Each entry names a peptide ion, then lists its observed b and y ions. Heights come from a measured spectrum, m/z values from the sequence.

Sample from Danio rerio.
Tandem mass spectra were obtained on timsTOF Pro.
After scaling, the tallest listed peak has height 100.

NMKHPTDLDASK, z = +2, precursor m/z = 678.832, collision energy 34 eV
246.0907	8	b2
305.1819	37	y3
374.1856	13	b3
420.2089	46	y4
511.2446	20	b4
533.2930	20	y5
608.2973	28	b5
648.3199	11	y6
749.3676	73	y7
824.3719	9	b7
846.4203	100	y8
937.4560	17	b8
983.4792	49	y9
1052.4829	46	b9
1123.5200	33	b10

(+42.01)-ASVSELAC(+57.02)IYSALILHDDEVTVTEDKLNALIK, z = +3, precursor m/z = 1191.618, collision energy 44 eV
201.0870	9	b2
300.1554	45	b3
373.2809	23	y3
387.1874	26	b4
400.2737	20	y7++
444.3181	15	y4
457.7871	24	y8++
516.2300	57	b5
522.3084	11	y9++
558.3610	3	y5
572.8323	20	y10++
622.3665	17	y11++
629.3141	100	b6
671.4450	19	y6
672.8903	7	y12++
700.3512	59	b7
722.4245	13	y13++
786.9458	7	y14++
799.5400	12	y7
844.4593	10	y15++
860.3818	24	b8
901.9727	8	y16++
914.5670	3	y8
970.5022	31	y17++
973.4659	21	b9
1027.0442	39	y18++
1043.6095	3	y9
1083.5863	25	y19++
1115.0408	14	b20++
1136.5293	12	b10
1140.1283	14	y20++
1144.6572	14	y10
1165.5647	3	b21++
1175.6469	29	y21++
1219.1628	24	y22++
1243.7256	7	y11
1294.5984	13	b12
1300.6946	12	y23++
1344.7733	8	y12
1357.2366	27	y24++
1407.6825	3	b13
1437.2518	24	y25++
1472.7704	12	y26++
1520.7665	3	b14
1529.3125	13	y27++
1565.2684	14	b28++
1593.8337	3	y28++
1637.3497	3	y29++
1686.8840	4	y30++

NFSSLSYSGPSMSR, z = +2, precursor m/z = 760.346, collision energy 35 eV
262.1186	36	b2
262.1510	21	y2
349.1506	41	b3
393.1915	12	y3
436.1827	16	b4
480.2235	25	y4
549.2667	22	b5
577.2762	80	y5
634.2977	21	y6
636.2988	26	b6
721.3298	100	y7
799.3621	5	b7
884.3931	30	y8
886.3941	29	b8
971.4251	28	y9
1084.5092	11	y10
1171.5411	11	y11
1258.5732	4	y12

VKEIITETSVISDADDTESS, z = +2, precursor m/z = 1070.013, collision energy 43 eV
322.1245	54	y3
357.2133	36	b3
423.1722	42	y4
470.2973	52	b4
538.1991	46	y5
583.3813	100	b5
653.2261	25	y6
684.4291	32	b6
724.2632	25	y7
813.4716	43	b7
839.2901	42	y8
914.5193	14	b8
926.3221	42	y9
1001.5513	25	b9
1039.4062	34	y10
1100.6198	23	b10
1138.4746	46	y11
1213.7039	11	b11
1225.5066	41	y12
1326.5543	32	y13
1455.5969	10	y14
1556.6447	45	y15

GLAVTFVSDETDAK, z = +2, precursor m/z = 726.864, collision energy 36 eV
242.1499	100	b3
333.1768	64	y3
341.2183	24	b4
434.2245	42	y4
442.2660	50	b5
563.2672	24	y5
589.3344	42	b6
678.2941	14	y6
688.4028	36	b7
765.3261	55	y7
864.3945	96	y8
890.4618	56	b9
1011.4630	12	y9
1019.5044	12	b10
1112.5106	18	y10
1211.5790	14	y11

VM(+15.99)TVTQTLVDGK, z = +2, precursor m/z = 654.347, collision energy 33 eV
247.1111	65	b2
319.1612	68	y3
348.1588	12	b3
418.2296	100	y4
447.2272	44	b4
531.3137	30	y5
632.3614	67	y6
760.4199	17	y7
777.3811	29	b7
861.4677	38	y8
960.5360	29	y9
1061.5837	23	y10

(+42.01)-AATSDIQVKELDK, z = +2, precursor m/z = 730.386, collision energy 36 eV
262.1397	32	y2
286.1397	49	b3
373.1718	29	b4
375.2238	86	y3
488.1987	40	b5
504.2664	100	y4
601.2828	39	b6
632.3614	11	y5
729.3414	44	b7
731.4298	32	y6
828.4098	12	b8
859.4883	44	y7
956.5048	12	b9
972.5724	56	y8
1087.5994	12	y9
1174.6313	30	y10
1275.6791	43	y11

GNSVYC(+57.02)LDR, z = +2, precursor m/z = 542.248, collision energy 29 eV
259.1037	14	b3
358.1721	29	b4
403.2299	18	y3
521.2354	5	b5
563.2606	21	y4
726.3239	100	y5
825.3923	7	y6
912.4244	25	y7